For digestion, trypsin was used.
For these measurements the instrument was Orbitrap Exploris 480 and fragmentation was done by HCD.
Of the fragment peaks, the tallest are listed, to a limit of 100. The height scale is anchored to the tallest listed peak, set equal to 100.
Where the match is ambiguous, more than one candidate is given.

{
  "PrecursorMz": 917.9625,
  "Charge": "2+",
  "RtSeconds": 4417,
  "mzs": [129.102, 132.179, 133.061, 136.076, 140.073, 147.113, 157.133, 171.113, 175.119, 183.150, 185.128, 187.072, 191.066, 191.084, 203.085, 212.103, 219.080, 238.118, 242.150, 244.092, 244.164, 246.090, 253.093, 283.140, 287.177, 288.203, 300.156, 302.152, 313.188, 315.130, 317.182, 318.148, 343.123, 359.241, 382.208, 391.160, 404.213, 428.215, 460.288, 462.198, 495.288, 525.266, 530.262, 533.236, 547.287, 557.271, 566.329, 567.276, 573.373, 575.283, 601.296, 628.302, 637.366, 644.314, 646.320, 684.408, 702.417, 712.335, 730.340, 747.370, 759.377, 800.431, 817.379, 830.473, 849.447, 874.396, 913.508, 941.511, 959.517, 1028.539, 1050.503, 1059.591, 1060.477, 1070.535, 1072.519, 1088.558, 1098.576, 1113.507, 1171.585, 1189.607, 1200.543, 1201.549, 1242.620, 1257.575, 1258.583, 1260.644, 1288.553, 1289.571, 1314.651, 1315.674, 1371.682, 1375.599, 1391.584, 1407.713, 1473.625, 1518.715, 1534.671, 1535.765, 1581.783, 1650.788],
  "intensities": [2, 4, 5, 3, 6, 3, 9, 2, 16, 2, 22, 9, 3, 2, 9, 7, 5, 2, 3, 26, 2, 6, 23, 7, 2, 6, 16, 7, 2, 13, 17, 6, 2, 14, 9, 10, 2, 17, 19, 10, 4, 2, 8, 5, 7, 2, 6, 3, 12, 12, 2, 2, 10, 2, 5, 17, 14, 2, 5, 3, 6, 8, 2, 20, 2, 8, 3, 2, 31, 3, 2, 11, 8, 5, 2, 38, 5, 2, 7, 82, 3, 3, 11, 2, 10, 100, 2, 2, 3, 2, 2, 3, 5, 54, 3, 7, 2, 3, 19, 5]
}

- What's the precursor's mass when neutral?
  M = (m/z − 1.00728) × 2 = 1833.910 Da.

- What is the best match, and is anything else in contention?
  LADQFATEEQELTALR (secure)

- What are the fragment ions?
  157.133 [a2], 175.119 [y1], 185.128 [b2], 187.072 [int AD], 244.092 [int DQ], 288.203 [y2], 300.156 [b3], 315.130 [int ADQ], 359.241 [y3], 391.160 [int DQF], 428.215 [b4], 460.288 [y4], 462.198 [int ADQF], 547.287 [a5], 557.271 [b5-H2O], 573.373 [y5], 575.283 [b5], 646.320 [b6], 684.408 [y6-H2O], 702.417 [y6], 730.340 [b7-NH3], 747.370 [b7], 759.377 [y13-H2O++], 830.473 [y7], 941.511 [y8-H2O], 959.517 [y8], 1088.558 [y9], 1189.607 [y10], 1260.644 [y11], 1407.713 [y12], 1535.765 [y13], 1650.788 [y14]